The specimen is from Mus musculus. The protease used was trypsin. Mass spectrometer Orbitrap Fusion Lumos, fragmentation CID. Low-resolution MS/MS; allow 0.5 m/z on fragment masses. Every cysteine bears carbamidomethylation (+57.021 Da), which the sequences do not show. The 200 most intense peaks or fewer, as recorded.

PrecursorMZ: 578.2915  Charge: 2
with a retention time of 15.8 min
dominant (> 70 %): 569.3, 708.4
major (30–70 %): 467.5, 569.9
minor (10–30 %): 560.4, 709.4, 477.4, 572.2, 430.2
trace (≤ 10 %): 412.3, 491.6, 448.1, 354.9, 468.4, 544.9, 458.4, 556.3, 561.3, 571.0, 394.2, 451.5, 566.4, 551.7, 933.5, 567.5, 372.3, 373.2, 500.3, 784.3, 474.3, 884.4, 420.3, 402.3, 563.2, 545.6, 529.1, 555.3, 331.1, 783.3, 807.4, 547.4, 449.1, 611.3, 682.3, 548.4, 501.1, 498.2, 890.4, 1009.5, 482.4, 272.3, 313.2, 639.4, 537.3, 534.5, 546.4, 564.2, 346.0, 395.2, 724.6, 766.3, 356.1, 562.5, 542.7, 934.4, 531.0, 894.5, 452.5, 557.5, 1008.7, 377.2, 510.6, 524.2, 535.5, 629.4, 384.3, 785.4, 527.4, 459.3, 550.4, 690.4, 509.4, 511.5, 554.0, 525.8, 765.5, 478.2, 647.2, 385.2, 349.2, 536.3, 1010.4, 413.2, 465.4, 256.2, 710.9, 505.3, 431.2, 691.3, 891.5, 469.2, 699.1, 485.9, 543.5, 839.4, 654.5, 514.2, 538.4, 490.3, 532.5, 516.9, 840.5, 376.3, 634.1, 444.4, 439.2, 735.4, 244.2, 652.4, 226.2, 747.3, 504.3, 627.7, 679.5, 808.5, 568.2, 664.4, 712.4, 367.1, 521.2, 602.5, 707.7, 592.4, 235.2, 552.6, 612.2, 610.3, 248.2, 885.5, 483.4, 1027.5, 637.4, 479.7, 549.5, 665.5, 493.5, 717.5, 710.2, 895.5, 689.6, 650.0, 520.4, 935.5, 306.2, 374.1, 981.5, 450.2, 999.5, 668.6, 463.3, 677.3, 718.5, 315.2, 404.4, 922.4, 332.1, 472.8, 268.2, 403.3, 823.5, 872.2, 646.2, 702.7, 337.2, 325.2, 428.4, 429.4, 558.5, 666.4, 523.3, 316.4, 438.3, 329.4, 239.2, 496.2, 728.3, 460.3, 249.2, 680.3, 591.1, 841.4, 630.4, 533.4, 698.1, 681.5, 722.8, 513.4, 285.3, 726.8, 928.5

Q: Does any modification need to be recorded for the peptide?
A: None.

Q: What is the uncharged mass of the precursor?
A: Evaluating 2 × (m/z − 1.00728) gives 1154.568 Da.

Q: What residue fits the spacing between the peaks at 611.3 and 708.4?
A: Gap 97.1: proline (P), residue mass 97.1.

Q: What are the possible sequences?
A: SSSSVPHTTPR
ID confidence: near certain

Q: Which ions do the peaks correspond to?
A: 272.3 -> y2 +PR | 474.3 -> y4 +TT | 611.3 -> y5 +H | 708.4 -> y6 +P | 807.4 -> y7 +V | 448.1 -> b5 | 682.3 -> b7 +PH | 783.3 -> b8 +T | 884.4 -> b9 +T | 331.1 -> b4-H2O | 430.2 -> b5-H2O | 491.6 -> y9++ or b10++ | 569.3 -> precursor-H2O++ | 431.2 -> b5-H2O isotope | 449.1 -> b5 isotope | 612.2 -> y5 isotope | 709.4 -> y6 isotope | 808.5 -> y7 isotope | 885.5 -> b9 isotope

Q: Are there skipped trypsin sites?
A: No missed cleavages.